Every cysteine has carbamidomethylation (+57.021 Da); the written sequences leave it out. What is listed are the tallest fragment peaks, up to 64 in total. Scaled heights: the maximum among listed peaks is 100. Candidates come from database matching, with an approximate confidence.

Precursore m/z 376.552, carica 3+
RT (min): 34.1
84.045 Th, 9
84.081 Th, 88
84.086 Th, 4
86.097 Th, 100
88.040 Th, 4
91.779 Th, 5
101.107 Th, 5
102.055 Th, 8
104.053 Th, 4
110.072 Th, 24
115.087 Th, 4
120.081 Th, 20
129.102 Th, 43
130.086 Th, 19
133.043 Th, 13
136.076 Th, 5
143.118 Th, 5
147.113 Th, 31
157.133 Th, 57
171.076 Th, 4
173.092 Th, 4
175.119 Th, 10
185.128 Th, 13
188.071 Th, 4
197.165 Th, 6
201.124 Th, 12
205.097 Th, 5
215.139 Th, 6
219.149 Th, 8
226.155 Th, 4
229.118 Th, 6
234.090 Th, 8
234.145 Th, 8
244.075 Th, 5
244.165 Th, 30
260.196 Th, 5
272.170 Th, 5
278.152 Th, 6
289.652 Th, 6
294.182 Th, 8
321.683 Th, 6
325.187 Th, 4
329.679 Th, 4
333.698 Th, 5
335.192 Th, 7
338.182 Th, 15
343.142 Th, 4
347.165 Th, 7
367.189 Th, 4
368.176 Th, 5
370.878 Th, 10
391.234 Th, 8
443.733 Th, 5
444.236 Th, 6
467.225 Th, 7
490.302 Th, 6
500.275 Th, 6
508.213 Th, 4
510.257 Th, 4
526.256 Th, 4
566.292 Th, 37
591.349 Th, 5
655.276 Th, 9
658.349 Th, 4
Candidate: KIDLSHVTSK (99%)
PTMs: none
Intensity explained: 47%
Bonds covered: 6 of 9
Taxon: Mus musculus
Precursor neutral mass: 1126.634 Da
Explained peaks:
Imm-K-NH3	84.081
Imm-L/I	86.097
Imm-D	88.040
a1	101.107
Imm-H	110.072
y1-H2O	129.102
y1-NH3	130.086
y1	147.113
y2	234.145
y6²⁺	329.679
y3	335.192
int LSH	338.182
precursor-NH3³⁺	370.878
y8²⁺	443.733
y9²⁺	500.275
y6	658.349

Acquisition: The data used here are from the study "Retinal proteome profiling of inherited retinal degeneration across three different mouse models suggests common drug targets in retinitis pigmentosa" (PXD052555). Species sampled: Mus musculus. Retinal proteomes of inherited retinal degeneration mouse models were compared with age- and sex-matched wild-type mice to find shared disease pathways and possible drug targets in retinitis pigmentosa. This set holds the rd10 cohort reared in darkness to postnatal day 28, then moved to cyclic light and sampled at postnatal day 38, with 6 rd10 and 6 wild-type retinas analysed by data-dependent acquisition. For digestion, trypsin was used. Instrument = Q Exactive; fragmentation = HCD.